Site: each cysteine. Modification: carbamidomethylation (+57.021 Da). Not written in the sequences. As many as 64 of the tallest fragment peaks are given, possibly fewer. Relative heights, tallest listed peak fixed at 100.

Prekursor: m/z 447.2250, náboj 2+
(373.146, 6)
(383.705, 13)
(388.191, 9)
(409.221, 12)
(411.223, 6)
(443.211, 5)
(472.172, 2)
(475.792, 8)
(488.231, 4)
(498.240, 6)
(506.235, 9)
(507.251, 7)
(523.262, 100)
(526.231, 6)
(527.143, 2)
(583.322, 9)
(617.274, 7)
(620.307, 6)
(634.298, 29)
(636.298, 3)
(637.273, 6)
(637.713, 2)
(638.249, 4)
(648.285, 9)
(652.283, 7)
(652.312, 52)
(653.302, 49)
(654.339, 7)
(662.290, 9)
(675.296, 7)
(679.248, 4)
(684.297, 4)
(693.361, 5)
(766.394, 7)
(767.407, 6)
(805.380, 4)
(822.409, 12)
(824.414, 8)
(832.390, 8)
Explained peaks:
y3+ +FSR: 409.221
y4+ +N: 523.262
y5+ +E: 652.312
y7+ +GL: 822.409
y4-NH3+: 506.235
y5-H2O+: 634.298
y7-NH3+: 805.380
ID: AGLENFSR, probability 0.99
Mods: none
Elemental formula: C38H60N12O13
Mass error: -5.4 ppm
Share of listed intensity explained: 47%
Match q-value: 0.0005
Precursor neutral mass: 892.435 Da

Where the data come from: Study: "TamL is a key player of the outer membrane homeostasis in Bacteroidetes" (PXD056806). Source species: Flavobacterium johnsoniae. For digestion, trypsin was used. Run on timsTOF Pro.